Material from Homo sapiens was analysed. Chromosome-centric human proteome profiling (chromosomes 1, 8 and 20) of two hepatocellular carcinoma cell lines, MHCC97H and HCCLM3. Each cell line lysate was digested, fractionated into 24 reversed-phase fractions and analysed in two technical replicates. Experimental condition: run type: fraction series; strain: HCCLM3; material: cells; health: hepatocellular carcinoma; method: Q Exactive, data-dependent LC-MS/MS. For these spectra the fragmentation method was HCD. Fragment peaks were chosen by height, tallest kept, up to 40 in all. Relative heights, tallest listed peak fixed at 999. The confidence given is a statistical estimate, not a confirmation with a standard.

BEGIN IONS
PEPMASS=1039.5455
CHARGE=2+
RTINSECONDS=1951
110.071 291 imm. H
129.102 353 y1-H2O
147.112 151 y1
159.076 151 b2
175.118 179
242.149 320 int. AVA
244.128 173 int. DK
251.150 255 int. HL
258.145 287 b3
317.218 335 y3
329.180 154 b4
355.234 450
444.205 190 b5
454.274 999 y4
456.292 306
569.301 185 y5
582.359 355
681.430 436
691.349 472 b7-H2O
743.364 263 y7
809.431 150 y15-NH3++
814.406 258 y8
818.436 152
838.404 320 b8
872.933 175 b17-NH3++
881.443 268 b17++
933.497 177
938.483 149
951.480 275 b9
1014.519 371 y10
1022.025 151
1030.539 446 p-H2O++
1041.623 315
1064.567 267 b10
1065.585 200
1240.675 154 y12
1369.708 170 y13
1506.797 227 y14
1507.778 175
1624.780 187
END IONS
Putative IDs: {"SAVADKHELLSLASSN[Deamidated]HLGK": "very high, 99%"}
PTMs: deamidation on N16
Mass error: -1.9 ppm
Bond coverage: 15 of 19
Protein: Eukaryotic translation initiation factor 3 subunit H (EIF3H, O15372)
Protein's organism: Homo sapiens
Order not fixed by the main ion series: S1-A2, S11-L12, L18-G19